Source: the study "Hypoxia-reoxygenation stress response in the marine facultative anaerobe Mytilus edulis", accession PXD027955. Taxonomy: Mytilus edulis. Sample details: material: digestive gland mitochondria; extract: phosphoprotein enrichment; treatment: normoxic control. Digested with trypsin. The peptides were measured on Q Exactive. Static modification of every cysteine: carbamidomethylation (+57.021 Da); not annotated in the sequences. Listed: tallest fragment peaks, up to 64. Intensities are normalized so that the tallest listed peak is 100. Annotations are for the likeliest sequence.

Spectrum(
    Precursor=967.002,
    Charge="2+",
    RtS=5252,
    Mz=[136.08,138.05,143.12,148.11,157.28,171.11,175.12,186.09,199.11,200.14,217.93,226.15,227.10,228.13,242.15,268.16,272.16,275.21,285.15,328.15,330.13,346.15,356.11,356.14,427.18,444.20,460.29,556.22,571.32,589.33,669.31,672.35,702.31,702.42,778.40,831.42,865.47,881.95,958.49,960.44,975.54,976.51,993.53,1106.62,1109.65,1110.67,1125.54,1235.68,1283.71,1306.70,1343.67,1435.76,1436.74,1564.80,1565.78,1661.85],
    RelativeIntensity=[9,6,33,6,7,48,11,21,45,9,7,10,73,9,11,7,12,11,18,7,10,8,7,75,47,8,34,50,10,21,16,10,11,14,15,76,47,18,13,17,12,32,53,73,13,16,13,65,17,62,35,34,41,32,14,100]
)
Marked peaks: 275.21: y2 +KK | 460.29: y4 +NA | 589.33: y5 +E | 702.42: y6 +L | 865.47: y7 +Y | 993.53: y8 +Q | 1106.62: y9 +L | 1235.68: y10 +E | 1306.70: y11 +A | 1435.76: y12 +E | 1564.80: y13 +E | 1661.85: y14 +P | 831.42: y14^2 | 881.95: y15^2 +T | 171.11: b2 +GL | 272.16: b3 +T | 571.32: y5-H2O | 975.54: y8-H2O | 976.51: y8-NH3 | 143.12: a2 | 958.49: prec-NH3^2 | 186.09: internal-NA | 199.11: internal-TP | 200.14: internal-AK | 227.10: internal-PE | 242.15: internal-LQ | 328.15: internal-TPE | 330.13: internal-EEA | 356.14: internal-PEE | 427.18: internal-PEEA | 556.22: internal-PEEAE | 669.31: internal-PEEAEL | 136.08: Imm-Y
Top hit: GLTPEEAELQYLENAKK
Conf.: 0.99
Mods: none
Formula: C85H137N21O30
Share of listed intensity explained: 79%
Backbone bonds with an ion: 13 of 16
Protein: Protein 4.1 homolog,Cytoskeletal protein 4.1,Band 4.1-like protein 1,Band 4.1-like protein 2,Protein 4.1,Band 4.1-like protein 3 (MEDL_32026, A0A8S3SC82)
Taxon: Mytilus edulis